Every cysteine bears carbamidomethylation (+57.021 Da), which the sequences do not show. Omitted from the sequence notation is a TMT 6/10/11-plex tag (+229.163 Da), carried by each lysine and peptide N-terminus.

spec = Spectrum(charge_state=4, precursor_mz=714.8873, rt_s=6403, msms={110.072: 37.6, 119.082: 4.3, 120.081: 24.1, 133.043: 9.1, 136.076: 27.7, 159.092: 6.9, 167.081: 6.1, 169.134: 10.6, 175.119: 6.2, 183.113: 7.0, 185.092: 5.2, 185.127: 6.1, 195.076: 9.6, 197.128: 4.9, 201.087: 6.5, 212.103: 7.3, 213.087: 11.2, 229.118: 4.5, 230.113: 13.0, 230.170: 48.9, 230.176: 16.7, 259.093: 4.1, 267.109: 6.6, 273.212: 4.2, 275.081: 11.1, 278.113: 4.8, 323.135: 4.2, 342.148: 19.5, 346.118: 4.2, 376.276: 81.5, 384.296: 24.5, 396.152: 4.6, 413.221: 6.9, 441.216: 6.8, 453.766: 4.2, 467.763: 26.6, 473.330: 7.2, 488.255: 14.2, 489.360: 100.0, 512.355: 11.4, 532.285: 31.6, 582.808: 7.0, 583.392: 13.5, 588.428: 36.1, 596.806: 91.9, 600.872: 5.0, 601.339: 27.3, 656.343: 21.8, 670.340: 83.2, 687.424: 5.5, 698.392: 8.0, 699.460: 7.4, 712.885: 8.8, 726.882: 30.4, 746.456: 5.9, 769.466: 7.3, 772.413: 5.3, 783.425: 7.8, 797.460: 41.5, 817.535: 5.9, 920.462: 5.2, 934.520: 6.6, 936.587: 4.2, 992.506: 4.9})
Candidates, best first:
  EEIPVHEEFILCGGAETQVLK, probability 0.99
Mods: only the fixed ones; Molecular formula: C122[13C]8H208N28[15N]2O39S; Calculated mass: 2855.5145 Da; Intensity explained: 74%; Backbone bonds with an ion: 15 of 20; From protein: Lipid droplet-associated hydrolase (LDAH, Q9H6V9); Residues: 7-27; Species: Homo sapiens; Precursor neutral mass: 2855.520 Da
Assignments: 376.276 y1, 489.360 y2, 588.428 y3, 817.535 y5, 488.255 b2, 601.339 b3, 698.392 b4, 797.460 b5, 934.520 b6, 467.763 b6 2+, 532.285 b7 2+, 596.806 b8 2+, 670.340 b9 2+, 726.882 b10 2+, 783.425 b11 2+, 920.462 b14 2+, 699.460 y4-NH3, 769.466 a5, 169.134 int. PV-CO, 197.128 int. PV, 201.087 int. AE, 212.103 int. TQ-H2O, 230.113 int. TQ, 259.093 int. EE, 267.109 int. HE, 275.081 int. CGG, 346.118 int. CGGA, 396.152 int. HEE, 110.072 immonium H, 120.081 immonium F, 133.043 immonium C(cam), 230.170 intact tag

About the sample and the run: The sample analysed here came from Homo sapiens. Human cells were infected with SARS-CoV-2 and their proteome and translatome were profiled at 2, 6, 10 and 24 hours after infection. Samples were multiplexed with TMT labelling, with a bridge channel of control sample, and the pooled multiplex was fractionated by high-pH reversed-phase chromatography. Sample conditions: run type: fraction series; material: cells; fraction: 3. Proteins were subjected to digestion with trypsin. The measurements used Q Exactive HF as the mass spectrometer and HCD for fragmentation.